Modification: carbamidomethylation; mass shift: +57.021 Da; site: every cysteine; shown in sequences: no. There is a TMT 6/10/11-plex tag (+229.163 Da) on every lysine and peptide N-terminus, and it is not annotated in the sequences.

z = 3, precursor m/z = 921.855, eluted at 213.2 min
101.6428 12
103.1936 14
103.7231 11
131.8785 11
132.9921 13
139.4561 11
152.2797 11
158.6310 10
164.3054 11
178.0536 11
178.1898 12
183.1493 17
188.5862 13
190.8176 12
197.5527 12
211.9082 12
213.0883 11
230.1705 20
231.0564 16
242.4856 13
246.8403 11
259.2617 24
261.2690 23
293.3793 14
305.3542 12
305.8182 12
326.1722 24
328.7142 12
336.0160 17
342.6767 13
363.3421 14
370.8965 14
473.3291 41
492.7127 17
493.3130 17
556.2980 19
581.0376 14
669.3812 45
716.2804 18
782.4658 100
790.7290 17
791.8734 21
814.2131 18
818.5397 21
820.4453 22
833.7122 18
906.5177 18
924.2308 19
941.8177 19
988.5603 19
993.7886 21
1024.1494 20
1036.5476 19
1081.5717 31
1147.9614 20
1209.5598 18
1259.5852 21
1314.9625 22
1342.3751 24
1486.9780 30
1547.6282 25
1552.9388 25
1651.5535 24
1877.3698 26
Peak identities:
y2 473.3291
b2 556.2980
b3 669.3812
b4 782.4658
b7 1081.5717
tag ion 230.1705
Peptide: YYILPDSLPLDTLLIDDTPK
Probability correct: 0.90
Other possibilities: none in contention
Elemental formula: C124[13C]8H209N23[15N]2O38
Protein: Small nuclear ribonucleoprotein Sm D1 (MGAL_10B054828, A0A8B6FAI5)
Location: 67-86
Taxon: Mytilus galloprovincialis
Measured neutral mass: 2762.543 Da

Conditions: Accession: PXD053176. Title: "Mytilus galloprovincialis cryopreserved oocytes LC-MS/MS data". Sample organism: Mytilus galloprovincialis. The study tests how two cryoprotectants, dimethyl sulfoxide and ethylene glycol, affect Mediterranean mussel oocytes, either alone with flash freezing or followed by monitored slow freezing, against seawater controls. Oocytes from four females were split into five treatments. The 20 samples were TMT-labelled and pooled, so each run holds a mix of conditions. Proteolytic enzyme: trypsin. MS used: LTQ Orbitrap Elite.